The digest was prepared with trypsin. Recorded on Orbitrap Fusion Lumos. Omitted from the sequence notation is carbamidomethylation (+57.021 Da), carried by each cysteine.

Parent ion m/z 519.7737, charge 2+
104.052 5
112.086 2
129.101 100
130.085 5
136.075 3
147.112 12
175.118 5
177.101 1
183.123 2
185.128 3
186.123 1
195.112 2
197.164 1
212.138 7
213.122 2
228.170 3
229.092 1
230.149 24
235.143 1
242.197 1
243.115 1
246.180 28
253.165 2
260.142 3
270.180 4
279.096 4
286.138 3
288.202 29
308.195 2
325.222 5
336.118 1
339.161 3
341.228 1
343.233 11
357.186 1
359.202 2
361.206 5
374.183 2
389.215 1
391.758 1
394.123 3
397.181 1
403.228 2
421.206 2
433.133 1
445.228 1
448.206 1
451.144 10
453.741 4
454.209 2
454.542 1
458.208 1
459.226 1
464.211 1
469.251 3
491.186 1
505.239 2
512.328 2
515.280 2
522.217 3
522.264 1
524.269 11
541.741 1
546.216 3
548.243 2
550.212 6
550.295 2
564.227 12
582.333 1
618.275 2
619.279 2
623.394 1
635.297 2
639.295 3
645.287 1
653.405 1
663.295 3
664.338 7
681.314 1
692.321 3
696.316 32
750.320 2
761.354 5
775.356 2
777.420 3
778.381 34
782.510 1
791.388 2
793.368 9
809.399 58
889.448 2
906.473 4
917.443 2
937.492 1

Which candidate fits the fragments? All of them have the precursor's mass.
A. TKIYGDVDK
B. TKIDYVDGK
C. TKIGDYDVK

Chosen: C (TKIGDYDVK). The b and y ion matches total 10 for A, 7 for B and 13 for C.

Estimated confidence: high
What each peak is:
m/z 147.112: y1
m/z 246.180: y2
m/z 361.206: y3
m/z 524.269: y4
m/z 639.295: y5
m/z 696.316: y6
m/z 809.399: y7
m/z 937.492: y8
m/z 469.251: y8++
m/z 230.149: b2
m/z 343.233: b3
m/z 515.280: b5
m/z 793.368: b7
m/z 129.101: y1-H2O
m/z 130.085: y1-NH3
m/z 228.170: y2-H2O
m/z 791.388: y7-H2O
m/z 212.138: b2-H2O
m/z 213.122: b2-NH3
m/z 325.222: b3-H2O
m/z 775.356: b7-H2O
m/z 286.138: internal IGD
m/z 336.118: internal GDY
m/z 394.123: internal DYD
m/z 451.144: internal GDYD
m/z 136.075: imm(Y)